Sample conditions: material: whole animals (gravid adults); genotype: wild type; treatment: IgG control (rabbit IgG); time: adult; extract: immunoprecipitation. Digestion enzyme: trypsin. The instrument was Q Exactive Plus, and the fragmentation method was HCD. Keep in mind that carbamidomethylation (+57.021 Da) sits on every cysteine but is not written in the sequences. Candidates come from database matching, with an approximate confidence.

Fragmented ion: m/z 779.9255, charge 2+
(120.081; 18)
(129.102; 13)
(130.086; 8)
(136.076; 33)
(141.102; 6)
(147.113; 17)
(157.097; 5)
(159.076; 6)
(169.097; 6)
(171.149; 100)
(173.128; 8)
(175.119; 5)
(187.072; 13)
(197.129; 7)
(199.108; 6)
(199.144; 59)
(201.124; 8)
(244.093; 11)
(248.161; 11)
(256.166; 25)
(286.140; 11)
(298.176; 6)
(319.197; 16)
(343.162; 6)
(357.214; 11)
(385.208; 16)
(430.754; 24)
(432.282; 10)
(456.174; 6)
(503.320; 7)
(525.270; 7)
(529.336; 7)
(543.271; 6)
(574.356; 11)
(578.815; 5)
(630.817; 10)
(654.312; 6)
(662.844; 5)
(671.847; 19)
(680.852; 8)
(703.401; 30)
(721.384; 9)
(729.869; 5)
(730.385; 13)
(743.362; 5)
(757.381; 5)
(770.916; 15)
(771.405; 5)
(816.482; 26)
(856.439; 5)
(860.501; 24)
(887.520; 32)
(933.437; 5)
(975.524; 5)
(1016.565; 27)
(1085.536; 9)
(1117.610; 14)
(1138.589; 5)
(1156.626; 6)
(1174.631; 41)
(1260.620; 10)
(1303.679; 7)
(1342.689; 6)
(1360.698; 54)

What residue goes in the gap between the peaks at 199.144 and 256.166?
gap=57.022; residue=glycine (G); residue mass=57.021

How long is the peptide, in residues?
16 residues in total.

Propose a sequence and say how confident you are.
VVGEGTEAIEAALATK 90%

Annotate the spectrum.
129.102 y1-H2O
130.086 y1-NH3
147.113 y1
157.097 int(VG)
159.076 int(GT)
171.149 a2
187.072 int(GE)
199.144 b2
244.093 int(GEG)
248.161 y2
256.166 b3
286.140 int(VGE)
319.197 y3
343.162 int(VGEG)
357.214 a4
385.208 b4
432.282 y4
503.320 y5
525.270 b6-H2O
574.356 y6
578.815 y12-H2O^2+
654.312 b7-H2O
671.847 y14-H2O^2+
680.852 y14^2+
703.401 y7
721.384 y15-H2O^2+
730.385 y15^2+
743.362 b8
770.916 parent-H2O^2+
771.405 parent-NH3^2+
816.482 y8
856.439 b9
887.520 y9
1016.565 y10
1117.610 y11
1156.626 y12-H2O
1174.631 y12
1303.679 y13
1342.689 y14-H2O
1360.698 y14

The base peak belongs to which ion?
mz=171.149; ion=a2; description=the first 2 residues (VV), charge 1+, minus CO